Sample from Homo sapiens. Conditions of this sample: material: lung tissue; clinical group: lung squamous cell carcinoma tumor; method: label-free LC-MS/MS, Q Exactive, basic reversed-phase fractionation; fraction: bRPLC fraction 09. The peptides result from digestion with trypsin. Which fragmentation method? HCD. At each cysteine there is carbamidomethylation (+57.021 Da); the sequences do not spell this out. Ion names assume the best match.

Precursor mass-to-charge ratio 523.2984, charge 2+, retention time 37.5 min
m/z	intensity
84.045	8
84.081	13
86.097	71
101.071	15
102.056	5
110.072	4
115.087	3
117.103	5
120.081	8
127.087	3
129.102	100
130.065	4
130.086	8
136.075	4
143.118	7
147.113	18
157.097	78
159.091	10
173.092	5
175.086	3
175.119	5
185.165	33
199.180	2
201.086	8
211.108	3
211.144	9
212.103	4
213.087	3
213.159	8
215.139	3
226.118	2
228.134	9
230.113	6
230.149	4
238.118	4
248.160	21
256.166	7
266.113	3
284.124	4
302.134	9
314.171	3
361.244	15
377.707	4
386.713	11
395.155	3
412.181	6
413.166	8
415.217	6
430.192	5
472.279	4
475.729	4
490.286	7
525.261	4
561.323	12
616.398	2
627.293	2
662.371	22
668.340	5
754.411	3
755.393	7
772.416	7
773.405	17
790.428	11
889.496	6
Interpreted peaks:
m/z 147.11: y1 +K
m/z 248.16: y2 +T
m/z 361.24: y3 +L
m/z 490.29: y4 +E
m/z 561.32: y5 +A
m/z 662.37: y6 +T
m/z 790.43: y7 +Q
m/z 889.50: y8 +V
m/z 157.10: b1 +(+43.01)-L
m/z 256.17: b2 +V
m/z 130.09: y1-NH3
m/z 230.15: y2-H2O
m/z 472.28: y4-H2O
m/z 772.42: y7-H2O
m/z 773.41: y7-NH3
m/z 386.71: y7-H2O^2
m/z 129.10: a1
m/z 173.09: internal-TA
m/z 201.09: internal-AE
m/z 212.10: internal-QT-H2O
m/z 215.14: internal-LT
m/z 228.13: internal-VQ
m/z 230.11: internal-QT
m/z 284.12: internal-TAE-H2O
m/z 302.13: internal-TAE
m/z 314.17: internal-AEL
m/z 415.22: internal-TAEL
m/z 430.19: internal-QTAE
m/z 84.05: imm(E-H2O)
m/z 84.08: imm(K-NH3)
m/z 86.10: imm(L/I)
m/z 101.07: imm(Q)
m/z 102.06: imm(E)
Interpretation: (+43.01)-LVQTAELTK
Posterior probability: 0.99
PTMs: carbamylation on the N-terminus
Calculated monoisotopic mass: 1044.5815 Da
Precursor mass error: +0.7 ppm
Bond coverage: 8 of 8
Observed mass: 1044.582 Da
Order taken from the database: none